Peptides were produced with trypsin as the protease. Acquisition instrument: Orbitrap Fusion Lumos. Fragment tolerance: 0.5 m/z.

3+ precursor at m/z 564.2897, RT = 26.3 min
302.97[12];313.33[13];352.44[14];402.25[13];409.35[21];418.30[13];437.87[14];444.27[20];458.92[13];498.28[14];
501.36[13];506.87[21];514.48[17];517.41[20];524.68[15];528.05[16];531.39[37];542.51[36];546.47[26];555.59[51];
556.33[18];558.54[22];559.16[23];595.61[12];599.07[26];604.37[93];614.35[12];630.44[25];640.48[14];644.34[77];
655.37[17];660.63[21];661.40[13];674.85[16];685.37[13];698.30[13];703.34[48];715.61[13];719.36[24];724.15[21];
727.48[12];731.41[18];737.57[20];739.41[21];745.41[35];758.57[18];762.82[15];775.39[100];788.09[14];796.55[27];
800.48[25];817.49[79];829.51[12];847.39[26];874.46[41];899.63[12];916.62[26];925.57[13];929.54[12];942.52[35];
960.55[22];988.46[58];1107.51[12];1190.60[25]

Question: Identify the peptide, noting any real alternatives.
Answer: RGDVSEMVNVSVKDR
How sure: firm

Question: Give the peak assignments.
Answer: 352.44 is y6^2 | 409.35 is y7^2 | 418.30 is y3 | 437.87 is b8^2 | 458.92 is y8^2 | 498.28 is b5-17 | 517.41 is y4 | 558.54 is p-18^3 | 604.37 is y5 | 644.34 is b6 | 703.34 is y6 | 739.41 is y13^2 | 775.39 is b7 | 800.48 is y7-17 | 817.49 is y7 | 874.46 is b8 | 916.62 is y8 | 988.46 is b9

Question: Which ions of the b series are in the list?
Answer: b6, b7, b8 and b9.

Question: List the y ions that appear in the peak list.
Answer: y3, y4, y5, y6, y7, y8 and y13.

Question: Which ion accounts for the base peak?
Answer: What appears at m/z 775.39 is b7, namely the first 7 residues (RGDVSEM), charge 1+.